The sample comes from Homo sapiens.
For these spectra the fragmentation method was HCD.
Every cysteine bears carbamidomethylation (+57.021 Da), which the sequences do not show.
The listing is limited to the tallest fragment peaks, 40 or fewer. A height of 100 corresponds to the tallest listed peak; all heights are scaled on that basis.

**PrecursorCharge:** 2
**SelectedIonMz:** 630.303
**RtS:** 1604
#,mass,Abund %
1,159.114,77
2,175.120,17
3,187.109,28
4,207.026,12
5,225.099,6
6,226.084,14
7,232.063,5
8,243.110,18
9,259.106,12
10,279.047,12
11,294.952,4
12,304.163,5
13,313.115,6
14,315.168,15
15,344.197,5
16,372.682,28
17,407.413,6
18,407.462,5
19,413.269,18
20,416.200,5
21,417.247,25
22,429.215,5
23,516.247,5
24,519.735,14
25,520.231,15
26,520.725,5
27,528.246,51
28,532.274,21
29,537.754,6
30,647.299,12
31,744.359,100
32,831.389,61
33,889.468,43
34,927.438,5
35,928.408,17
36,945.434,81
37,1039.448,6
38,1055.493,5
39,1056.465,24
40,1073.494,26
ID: SVQNSPDDLER
How sure: 99%
Mods: none | Chemical formula: C50H82N16O22 | Bonds covered: 9 of 10 | Protein: Cas scaffolding protein family member 4 (CASS4, Q9NQ75) | Neutral mass: 1258.591 Da
Peak annotations: 159.114 a2 | 175.120 y1 | 187.109 b2 | 243.110 internal-QN | 304.163 y2 | 315.168 b3 | 372.682 y6(2+) | 416.200 y7(2+) | 417.247 y3 | 429.215 b4 | 516.247 b5 | 528.246 y9-H2O(2+) | 532.274 y4 | 647.299 y5 | 744.359 y6 | 831.389 y7 | 928.408 y8-NH3 | 945.434 y8 | 1055.493 y9-H2O | 1056.465 y9-NH3 | 1073.494 y9